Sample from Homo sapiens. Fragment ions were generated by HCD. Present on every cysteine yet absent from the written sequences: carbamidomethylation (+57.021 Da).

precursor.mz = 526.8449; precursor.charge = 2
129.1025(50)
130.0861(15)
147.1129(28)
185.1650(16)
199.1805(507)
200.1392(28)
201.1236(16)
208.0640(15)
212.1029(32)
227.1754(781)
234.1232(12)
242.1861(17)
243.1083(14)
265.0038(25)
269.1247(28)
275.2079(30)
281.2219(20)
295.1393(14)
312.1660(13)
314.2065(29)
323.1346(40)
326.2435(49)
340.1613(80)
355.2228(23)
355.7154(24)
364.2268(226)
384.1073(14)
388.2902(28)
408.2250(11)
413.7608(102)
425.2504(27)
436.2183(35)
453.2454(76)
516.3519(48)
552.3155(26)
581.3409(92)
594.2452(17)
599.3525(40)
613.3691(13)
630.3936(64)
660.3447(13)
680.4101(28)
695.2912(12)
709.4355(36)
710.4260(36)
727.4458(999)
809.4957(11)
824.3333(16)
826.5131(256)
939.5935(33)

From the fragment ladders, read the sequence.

The uncharged mass of the precursor at m/z 526.8449 (2+) is 1051.675 Da.

The y ions, taken from the C-terminus, build up from water plus a proton (19.018):
y1 147.1129: +128.0951 = K
y2 275.2079: +128.0950 = K
y3 388.2902: +113.0823 = L/I
y? 516.3519: +128.0617 = a gap (could be Q, or A + G, in either order)
y? 630.3936: +114.0417 = N
y? 727.4458: +97.0522 = P
y? 826.5131: +99.0673 = V
y? 939.5935: +113.0804 = L/I
Last y -> MH+ (whole peptide): 113.09 = L/I

From the N-terminus, the b series, with one proton (1.007) as its origin:
b2 227.1754: +226.1681 = a gap consistent with L/I + L/I
b3 326.2435: +99.0681 = V

Putting the steps together: LLVPN[128.0617]LKK. This is not a full sequence. Any L could be I.

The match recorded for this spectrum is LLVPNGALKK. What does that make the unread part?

GA weighs 128.059, for the gap of 128.0617.
The peptide's calculated mass is 1051.675 Da.

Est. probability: 99%
Ion assignments:
727.4458 → y7
227.1754 → b2
199.1805 → a2
826.5131 → y8
364.2268 → y7^2
413.7608 → y8^2
581.3409 → int. PNGALK
340.1613 → int. PNGA
453.2454 → int. PNGAL
630.3936 → y6
129.1025 → y1-H2O
326.2435 → b3
516.3519 → y5
710.4260 → y7-NH3
939.5935 → y9
212.1029 → int. PN
275.2079 → y2
269.1247 → int. PNG
147.1129 → y1
388.2902 → y3
355.7154 → y7-NH3^2
242.1861 → int. LK
130.0861 → y1-NH3
243.1083 → int. NGA
613.3691 → y6-NH3
809.4957 → y8-NH3